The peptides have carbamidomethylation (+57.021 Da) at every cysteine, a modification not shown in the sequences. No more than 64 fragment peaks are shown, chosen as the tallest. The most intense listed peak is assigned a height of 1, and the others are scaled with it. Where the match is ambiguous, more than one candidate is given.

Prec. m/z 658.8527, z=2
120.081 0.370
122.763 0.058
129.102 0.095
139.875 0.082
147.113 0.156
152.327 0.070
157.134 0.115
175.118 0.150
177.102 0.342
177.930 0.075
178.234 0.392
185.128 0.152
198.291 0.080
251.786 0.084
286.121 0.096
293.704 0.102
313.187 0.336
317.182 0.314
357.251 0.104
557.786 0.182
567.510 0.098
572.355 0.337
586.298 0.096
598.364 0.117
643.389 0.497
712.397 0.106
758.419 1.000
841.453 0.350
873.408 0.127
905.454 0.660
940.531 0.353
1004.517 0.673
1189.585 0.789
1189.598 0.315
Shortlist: {"ALQVM[+15.9949]N[+0.9840]AGQIVR": 0.99}
PTMs: oxidation on M5 and deamidation on N6 | Chemical formula: C55H97N17O18S | Precursor mass error: -0.7 ppm | Intensity explained: 48% | Backbone bonds with an ion: 7 of 11 | Residues whose order the peaks leave open: A1-L2, G8-V11
Peak assignments:
758.42: y7
1004.52: y9
905.45: y8
643.39: y6
841.45: y8-64
572.36: y5
313.19: b3
185.13: b2
175.12: y1
157.13: a2

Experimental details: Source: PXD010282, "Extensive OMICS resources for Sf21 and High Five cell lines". Species in the dataset: Spodoptera frugiperda and Trichoplusia ni. The sample: strain: High Five; material: cells; extract: tryptic peptides, high pH reversed-phase prefractionated; method: MaxQuant Andromeda peak list, HCD FTMS. Cleavage enzyme: trypsin. Fragment m/z values are singly charged equivalents where a charge could be assigned, and as recorded otherwise.